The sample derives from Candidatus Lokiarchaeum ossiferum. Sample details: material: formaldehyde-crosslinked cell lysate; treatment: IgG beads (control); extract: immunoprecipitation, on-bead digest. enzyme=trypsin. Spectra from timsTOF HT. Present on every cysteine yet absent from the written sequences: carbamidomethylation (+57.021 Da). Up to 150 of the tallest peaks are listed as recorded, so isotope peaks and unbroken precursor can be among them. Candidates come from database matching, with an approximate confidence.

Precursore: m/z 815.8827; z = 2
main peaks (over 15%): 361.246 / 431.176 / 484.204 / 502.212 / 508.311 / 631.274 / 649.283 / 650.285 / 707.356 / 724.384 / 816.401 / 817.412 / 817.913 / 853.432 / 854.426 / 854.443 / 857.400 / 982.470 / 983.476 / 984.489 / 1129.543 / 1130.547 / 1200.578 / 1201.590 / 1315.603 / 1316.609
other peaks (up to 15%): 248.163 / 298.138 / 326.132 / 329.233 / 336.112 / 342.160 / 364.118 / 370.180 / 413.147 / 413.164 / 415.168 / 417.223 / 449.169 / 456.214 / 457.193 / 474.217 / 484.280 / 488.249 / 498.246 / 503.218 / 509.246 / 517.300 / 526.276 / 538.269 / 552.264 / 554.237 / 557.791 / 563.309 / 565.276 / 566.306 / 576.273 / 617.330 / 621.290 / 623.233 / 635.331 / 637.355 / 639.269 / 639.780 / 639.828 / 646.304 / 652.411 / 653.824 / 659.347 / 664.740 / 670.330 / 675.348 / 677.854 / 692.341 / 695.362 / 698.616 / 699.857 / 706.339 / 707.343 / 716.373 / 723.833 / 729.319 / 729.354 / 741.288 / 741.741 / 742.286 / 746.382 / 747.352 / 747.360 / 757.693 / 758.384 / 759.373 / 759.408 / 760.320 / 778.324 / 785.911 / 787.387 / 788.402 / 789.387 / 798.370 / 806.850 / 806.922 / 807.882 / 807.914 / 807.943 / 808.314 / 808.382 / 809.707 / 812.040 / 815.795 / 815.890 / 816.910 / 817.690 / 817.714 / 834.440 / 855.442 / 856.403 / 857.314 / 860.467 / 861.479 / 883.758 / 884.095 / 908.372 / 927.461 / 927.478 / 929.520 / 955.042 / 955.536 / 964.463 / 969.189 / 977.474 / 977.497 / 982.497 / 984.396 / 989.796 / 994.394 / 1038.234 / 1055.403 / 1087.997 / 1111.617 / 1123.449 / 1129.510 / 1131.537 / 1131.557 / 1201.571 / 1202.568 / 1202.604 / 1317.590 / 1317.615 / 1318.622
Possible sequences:
* DSLDAFEESEFITK (prob. 99%)
Formula: C72H107N15O28; Monoisotopic mass: 1629.7410 Da; Precursor error: +6.0 ppm; Share of listed intensity explained: 48%; Source protein: Glutamine synthetase (NEF87_001499, A0ABY6HRL2); Location: 377-390; Neutral mass: 1629.751 Da
Labelled peaks:
248.163,y2
298.138,b3-H2O
361.246,y3
413.164,b4-H2O
431.176,b4
474.217,a5
484.204,b5-H2O
502.212,b5
503.218,b5 isotope
508.311,y4
565.276,y9++
621.290,a6
631.274,b6-H2O
637.355,y5
649.283,b6
650.285,b6 isotope
706.339,y12-NH3++
707.356,y6-NH3
724.384,y6
760.320,b7-H2O
778.324,b7
853.432,y7
964.463,y8-H2O
982.470,y8
983.476,y8 isotope
994.394,b9
1123.449,b10
1129.543,y9
1130.547,y9 isotope
1131.557,y9 2nd isotope
1200.578,y10
1201.590,y10 isotope
1315.603,y11
1316.609,y11 isotope
1317.615,y11 2nd isotope
1318.622,y11 3rd isotope